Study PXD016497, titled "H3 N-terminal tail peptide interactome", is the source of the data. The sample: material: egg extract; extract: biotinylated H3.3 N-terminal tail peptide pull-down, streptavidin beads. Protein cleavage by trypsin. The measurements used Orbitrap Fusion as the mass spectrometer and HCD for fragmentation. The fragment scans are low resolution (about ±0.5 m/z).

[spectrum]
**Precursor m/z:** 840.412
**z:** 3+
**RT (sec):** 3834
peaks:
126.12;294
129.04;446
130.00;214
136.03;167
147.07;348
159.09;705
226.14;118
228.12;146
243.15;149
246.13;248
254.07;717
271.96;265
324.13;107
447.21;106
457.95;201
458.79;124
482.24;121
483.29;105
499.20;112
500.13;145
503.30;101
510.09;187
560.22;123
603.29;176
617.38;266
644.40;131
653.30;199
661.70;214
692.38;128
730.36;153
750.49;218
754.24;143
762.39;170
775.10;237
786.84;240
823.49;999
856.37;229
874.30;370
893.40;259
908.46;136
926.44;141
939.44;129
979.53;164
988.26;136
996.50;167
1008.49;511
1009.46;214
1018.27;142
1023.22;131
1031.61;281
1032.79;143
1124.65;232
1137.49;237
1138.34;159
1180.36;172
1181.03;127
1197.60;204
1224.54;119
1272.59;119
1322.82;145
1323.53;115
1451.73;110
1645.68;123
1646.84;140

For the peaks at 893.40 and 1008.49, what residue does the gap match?
A difference of 115.09 is observed; it matches aspartate (D), residue mass 115.03.

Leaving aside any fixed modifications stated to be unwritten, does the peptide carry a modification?
Yes - acetylation on the N-terminus.

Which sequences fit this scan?
- (ac)-TQWSNKSPPEWQDYINKEVK: 99%

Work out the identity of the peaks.
y13^2 at 823.49, b2-H2O at 254.07, Imm-W at 159.09, y8 at 1008.49, y1-H2O at 129.04, b7 at 874.30, y1 at 147.07, y17^2 at 1031.61, y5 at 617.38, b2 at 271.96, y7 at 893.40, y2 at 246.13, b18^2 at 1137.49, y12^2 at 775.10, y18^2 at 1124.65, b7-H2O at 856.37, y10^2 at 661.70, y8 isotope at 1009.46, b10 at 1197.60, Imm-Y at 136.03, y6 at 730.36, y2-H2O at 228.12, y10 at 1322.82, y13 isotope at 1646.84, y16^2 at 988.26, b11^2 at 692.38, y13 at 1645.68, y11 at 1451.73, y7^2 at 447.21, y4 at 503.30

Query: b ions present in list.
b2, b7, b10, b11 and b18.

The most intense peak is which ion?
m/z 823.49 is y13^2: the last 13 residues (PPEWQDYINKEVK), charge 2+.

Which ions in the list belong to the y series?
y1, y2, y4, y5, y6, y7, y8, y10, y11, y12, y13, y16, y17 and y18.

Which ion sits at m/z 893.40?
That peak, m/z 893.40, is y7: the last 7 residues (YINKEVK), charge 1+.